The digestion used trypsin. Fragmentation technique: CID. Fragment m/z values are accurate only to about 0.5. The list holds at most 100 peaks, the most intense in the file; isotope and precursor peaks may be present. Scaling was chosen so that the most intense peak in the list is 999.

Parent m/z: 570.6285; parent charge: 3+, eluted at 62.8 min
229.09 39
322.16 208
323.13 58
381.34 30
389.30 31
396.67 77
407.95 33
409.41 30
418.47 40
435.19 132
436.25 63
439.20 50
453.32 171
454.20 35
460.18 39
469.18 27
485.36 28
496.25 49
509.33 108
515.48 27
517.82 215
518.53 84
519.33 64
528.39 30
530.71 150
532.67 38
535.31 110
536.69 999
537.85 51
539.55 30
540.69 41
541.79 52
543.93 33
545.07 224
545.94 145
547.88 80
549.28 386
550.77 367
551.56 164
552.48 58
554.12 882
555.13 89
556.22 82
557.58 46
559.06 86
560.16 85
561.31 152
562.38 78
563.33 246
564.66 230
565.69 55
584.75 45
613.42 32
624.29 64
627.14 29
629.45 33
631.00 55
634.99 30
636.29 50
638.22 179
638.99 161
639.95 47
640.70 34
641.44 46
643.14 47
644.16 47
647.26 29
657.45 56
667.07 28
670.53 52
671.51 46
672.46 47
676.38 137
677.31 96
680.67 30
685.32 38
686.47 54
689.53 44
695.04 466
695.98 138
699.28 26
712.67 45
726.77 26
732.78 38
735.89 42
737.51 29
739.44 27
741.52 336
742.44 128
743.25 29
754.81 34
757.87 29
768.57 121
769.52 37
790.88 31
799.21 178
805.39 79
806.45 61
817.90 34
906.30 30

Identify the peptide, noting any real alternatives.
KM[Oxidation]LDQC[Carbamidomethyl]LELQLFR
Confidence: near certain, 98%
Could also be: nothing close

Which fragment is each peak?
322.16 -> y2; 389.30 -> b3; 435.19 -> y3; 453.32 -> b7++; 517.82 -> b8++; 563.33 -> y4; 564.66 -> precursor-H2O+++; 638.22 -> b10++; 676.38 -> y5; 695.04 -> b11++; 768.57 -> b12++; 805.39 -> y6

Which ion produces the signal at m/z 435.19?
m/z 435.19 = y3; the last 3 residues (LFR), charge 1+.

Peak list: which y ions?
y2, y3, y4, y5 and y6.

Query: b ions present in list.
b3, b7, b8, b10, b11 and b12.

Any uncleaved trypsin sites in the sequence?
1 (after K1).